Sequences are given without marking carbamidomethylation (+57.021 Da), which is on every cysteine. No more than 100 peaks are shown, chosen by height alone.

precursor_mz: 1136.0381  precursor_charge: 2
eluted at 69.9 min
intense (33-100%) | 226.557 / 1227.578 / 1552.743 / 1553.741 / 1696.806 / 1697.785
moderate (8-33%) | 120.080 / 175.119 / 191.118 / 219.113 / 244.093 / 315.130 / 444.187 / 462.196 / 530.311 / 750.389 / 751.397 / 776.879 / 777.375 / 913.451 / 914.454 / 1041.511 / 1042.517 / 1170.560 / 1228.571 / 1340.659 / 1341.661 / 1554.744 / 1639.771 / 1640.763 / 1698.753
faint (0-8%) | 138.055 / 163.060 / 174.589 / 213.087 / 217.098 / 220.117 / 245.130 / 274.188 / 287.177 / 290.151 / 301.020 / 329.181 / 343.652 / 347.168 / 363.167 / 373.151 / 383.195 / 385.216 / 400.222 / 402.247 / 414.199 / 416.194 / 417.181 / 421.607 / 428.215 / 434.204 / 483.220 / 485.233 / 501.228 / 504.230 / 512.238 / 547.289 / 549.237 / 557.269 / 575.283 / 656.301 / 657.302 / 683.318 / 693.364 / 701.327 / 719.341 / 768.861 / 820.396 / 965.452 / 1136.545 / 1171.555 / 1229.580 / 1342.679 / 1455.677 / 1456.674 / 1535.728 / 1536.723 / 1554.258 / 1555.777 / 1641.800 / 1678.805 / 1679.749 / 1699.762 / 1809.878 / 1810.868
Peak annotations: 120.080 (F immonium), 175.119 (y1), 191.118 (a2), 213.087 (int. PD), 219.113 (b2), 220.117 (b2 isotope), 244.093 (int. AGD), 274.188 (y2), 290.151 (b3), 315.130 (int. GEQ), 347.168 (b4), 383.195 (int. PDLG), 385.216 (y3-NH3), 402.247 (y3), 428.215 (int. LGEQ), 434.204 (a5), 444.187 (b5-H2O), 462.196 (b5), 512.238 (int. PDLGE), 530.311 (y4), 547.289 (a6), 557.269 (b6-H2O), 575.283 (b6), 693.364 (y5), 701.327 (b8-H2O), 719.341 (b8), 750.389 (y6), 751.397 (y6 isotope), 776.879 (y13^2), 777.375 (y13^2 isotope), 820.396 (y14^2), 913.451 (y7), 914.454 (y7 isotope), 1041.511 (y8), 1042.517 (y8 isotope), 1170.560 (y9), 1171.555 (y9 isotope), 1227.578 (y10), 1228.571 (y10 isotope), 1229.580 (y10 2nd isotope), 1340.659 (y11), 1341.661 (y11 isotope), 1455.677 (y12), 1456.674 (y12 isotope), 1535.728 (y13-NH3), 1536.723 (y13-NH3 isotope), 1552.743 (y13), 1553.741 (y13 isotope), 1554.744 (y13 2nd isotope), 1639.771 (y14), 1640.763 (y14 isotope), 1679.749 (y15-NH3), 1696.806 (y15), 1809.878 (y16), 1810.868 (y16 isotope)
Match: FAAGDLGSPDLGEQYGYQQVR
Probability correct: 0.99
Alternatives: n/a
Mods: none | Chemical formula: C100H147N27O34 | Share of listed intensity explained: 78% | Bonds covered: 19 of 20 | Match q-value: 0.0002 | Protein: DUF1680-domain-containing protein (FOMPIDRAFT_1063456, S8DJ47) | Residues: 192-212 | Neutral mass: 2270.062 Da

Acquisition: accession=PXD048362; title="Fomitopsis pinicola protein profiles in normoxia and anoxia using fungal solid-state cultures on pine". The sample comes from Fomitopsis pinicola. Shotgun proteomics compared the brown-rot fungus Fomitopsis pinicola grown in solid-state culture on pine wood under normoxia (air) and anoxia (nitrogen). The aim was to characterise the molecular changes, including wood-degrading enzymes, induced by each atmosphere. Cleavage enzyme: trypsin. Spectrometer: Orbitrap Exploris 480.